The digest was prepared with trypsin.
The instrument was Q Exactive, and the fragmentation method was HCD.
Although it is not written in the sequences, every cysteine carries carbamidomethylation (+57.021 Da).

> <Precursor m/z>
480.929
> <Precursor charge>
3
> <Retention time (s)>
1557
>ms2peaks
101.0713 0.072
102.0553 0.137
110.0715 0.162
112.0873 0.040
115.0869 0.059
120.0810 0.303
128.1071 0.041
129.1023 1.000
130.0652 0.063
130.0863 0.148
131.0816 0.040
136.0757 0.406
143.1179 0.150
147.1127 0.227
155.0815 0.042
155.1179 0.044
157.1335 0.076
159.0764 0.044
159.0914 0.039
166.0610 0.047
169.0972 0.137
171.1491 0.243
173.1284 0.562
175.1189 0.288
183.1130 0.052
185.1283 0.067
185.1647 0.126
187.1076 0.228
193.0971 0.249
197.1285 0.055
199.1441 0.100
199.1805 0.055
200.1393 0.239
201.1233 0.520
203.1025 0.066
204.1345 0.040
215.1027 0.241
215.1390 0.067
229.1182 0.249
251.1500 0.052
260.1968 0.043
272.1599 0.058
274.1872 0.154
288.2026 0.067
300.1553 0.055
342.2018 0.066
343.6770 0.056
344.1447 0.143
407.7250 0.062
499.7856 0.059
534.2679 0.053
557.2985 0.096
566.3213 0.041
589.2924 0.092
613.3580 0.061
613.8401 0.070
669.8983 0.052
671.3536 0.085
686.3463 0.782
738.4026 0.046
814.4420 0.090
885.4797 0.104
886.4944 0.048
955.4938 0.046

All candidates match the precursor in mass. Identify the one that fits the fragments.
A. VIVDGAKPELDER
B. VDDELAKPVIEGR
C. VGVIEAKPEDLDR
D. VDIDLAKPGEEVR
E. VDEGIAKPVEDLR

Candidate D, VDIDLAKPGEEVR. b and y ions that find a matching peak: 3 for A, 4 for B, 2 for C, 13 for D and 6 for E.

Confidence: 99%
Identified fragments: y1 = 175.1189 | y2 = 274.1872 | y5 = 589.2924 | y6 = 686.3463 | y6^2+ = 343.6770 | y7 = 814.4420 | y7^2+ = 407.7250 | y8 = 885.4797 | y9^2+ = 499.7856 | y10^2+ = 557.2985 | y11^2+ = 613.8401 | y12^2+ = 671.3536 | b2 = 215.1027 | b7-17 = 738.4026 | a2 = 187.1076 | int DLA = 300.1553 | int IDL = 342.2018 | int DID = 344.1447 | Imm-E = 102.0553 | Imm-R-17 = 112.0873